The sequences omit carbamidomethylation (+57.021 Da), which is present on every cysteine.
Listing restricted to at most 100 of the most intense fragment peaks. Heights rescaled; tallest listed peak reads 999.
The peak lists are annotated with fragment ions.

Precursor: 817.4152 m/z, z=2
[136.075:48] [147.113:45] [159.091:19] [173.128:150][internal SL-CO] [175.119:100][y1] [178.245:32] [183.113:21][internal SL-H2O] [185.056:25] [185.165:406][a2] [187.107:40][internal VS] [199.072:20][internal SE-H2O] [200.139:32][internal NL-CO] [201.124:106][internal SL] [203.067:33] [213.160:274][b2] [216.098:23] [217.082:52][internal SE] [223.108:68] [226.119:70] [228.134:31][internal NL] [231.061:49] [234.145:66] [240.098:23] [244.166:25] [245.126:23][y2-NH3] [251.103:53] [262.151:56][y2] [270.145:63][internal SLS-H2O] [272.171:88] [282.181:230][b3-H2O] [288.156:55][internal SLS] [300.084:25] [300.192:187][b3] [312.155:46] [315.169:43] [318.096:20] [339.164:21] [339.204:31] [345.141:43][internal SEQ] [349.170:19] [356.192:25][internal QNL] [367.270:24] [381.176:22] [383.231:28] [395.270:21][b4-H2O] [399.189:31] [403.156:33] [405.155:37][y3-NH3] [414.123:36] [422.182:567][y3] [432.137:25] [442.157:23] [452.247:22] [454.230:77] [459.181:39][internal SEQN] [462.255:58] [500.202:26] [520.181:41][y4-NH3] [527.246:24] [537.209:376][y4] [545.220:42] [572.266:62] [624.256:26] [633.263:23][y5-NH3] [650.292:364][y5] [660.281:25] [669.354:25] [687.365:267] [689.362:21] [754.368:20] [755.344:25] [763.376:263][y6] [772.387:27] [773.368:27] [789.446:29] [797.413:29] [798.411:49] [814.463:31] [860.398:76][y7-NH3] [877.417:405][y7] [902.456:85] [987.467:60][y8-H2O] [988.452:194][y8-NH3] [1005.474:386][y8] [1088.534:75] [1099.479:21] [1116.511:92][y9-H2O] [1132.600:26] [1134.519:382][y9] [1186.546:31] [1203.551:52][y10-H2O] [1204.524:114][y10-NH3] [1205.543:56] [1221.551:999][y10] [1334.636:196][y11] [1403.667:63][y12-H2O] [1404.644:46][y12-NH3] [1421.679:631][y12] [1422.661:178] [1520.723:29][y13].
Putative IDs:
1. LVSLSEQNLIDCSR 99%
Mods: only the fixed ones
Chemical formula: C67H116N20O25S
Error: +1.1 ppm
Explained intensity: 75%
Bond coverage: 13 of 13
Observed mass: 1632.816 Da

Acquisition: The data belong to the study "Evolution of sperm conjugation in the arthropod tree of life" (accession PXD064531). Conditions of this sample: organism: Cuerna striata; material: spermatostyles (pooled from several males); extract: SDS-PAGE gel slice, in-gel tryptic digest; fraction: gel slice 2. Protein cleavage by trypsin. Mass spectrometer used: Orbitrap Fusion Lumos.